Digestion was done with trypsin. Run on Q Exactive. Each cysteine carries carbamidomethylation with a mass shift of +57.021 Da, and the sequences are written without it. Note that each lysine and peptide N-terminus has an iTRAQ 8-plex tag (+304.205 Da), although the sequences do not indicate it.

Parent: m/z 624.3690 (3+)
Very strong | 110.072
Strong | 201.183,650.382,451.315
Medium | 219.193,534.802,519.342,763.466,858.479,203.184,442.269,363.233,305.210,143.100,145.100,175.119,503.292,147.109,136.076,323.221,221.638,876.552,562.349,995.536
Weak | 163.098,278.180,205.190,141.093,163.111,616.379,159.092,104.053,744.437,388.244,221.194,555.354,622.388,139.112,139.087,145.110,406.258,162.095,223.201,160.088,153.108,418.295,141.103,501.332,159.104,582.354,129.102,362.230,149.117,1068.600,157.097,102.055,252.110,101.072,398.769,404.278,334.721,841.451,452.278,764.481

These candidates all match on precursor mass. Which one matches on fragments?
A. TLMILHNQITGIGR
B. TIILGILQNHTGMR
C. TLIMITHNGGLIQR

A, namely TLMILHNQITGIGR.

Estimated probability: 90%
Labelled peaks: imm Q at 101.072, imm M at 104.053, imm H at 110.072, y1 at 175.119, whole tag at 305.210, b1 at 406.258, b2-18 at 501.332, y5 at 503.292, b2 at 519.342, y6 at 616.379, a3 at 622.388, b3 at 650.382, y7 at 744.437, b4 at 763.466, y8-17 at 841.451, y8 at 858.479, b5 at 876.552, y9 at 995.536